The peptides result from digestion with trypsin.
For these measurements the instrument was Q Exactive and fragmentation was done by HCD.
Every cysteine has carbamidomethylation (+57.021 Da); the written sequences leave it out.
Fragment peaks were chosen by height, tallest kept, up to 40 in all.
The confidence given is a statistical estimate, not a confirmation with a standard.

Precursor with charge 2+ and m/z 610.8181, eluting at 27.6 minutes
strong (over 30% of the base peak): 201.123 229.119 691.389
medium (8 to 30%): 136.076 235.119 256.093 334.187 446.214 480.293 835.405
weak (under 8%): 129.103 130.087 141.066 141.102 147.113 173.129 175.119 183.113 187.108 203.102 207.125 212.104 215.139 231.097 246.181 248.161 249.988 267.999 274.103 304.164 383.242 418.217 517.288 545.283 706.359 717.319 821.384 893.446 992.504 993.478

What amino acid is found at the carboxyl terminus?
Lysine, symbol K.

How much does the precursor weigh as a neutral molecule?
1219.622 Da [(m/z − 1.00728) × 2].

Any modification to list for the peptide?
No.

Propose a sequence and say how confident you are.
DLVSDPNPHVK 99%

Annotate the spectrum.
129.10 y1-H2O, 130.09 y1-NH3, 147.11 y1, 187.11 internal VS, 201.12 a2, 207.13 internal PH-CO, 212.10 internal PN, 229.12 b2, 235.12 internal PH, 246.18 y2, 334.19 internal PHV, 383.24 y3, 446.21 internal PNPH, 480.29 y4, 545.28 internal PNPHV, 691.39 y6, 893.45 y8

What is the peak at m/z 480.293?
m/z 480.293 is assigned as y4, that is, the last 4 residues (PHVK), charge 1+.